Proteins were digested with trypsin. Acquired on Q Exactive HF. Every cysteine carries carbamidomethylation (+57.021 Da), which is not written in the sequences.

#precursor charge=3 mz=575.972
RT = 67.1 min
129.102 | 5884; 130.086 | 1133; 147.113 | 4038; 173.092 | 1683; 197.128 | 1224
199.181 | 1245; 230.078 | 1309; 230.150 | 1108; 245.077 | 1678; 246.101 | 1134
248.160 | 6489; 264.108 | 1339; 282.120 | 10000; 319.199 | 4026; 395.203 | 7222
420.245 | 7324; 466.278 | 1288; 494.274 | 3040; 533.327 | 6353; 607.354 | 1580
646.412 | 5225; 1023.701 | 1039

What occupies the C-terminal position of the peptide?
Lysine, symbol K.

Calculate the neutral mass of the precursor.
It comes to 1724.894 Da, via (m/z − 1.00728) × 3.

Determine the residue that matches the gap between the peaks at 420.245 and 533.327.
For a gap of 113.082, the match is leucine or isoleucine (L/I), with residue mass 113.084.

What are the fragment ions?
129.10 = y1-18 | 130.09 = y1-17 | 147.11 = y1 | 173.09 = int(TA) | 230.08 = int(DN) | 230.15 = y2-18 | 245.08 = int(DE) | 248.16 = y2 | 264.11 = b3-18 | 282.12 = b3 | 319.20 = y3 | 395.20 = b4 | 420.25 = y4 | 466.28 = a5 | 494.27 = b5 | 533.33 = y5 | 607.35 = b6 | 646.41 = y6

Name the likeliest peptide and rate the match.
GSHIVLDNDELLTATK
Certainty: near certain
Could also be: nothing close

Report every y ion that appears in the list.
y1, y2, y3, y4, y5 and y6.

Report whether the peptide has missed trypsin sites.
The peptide contains none.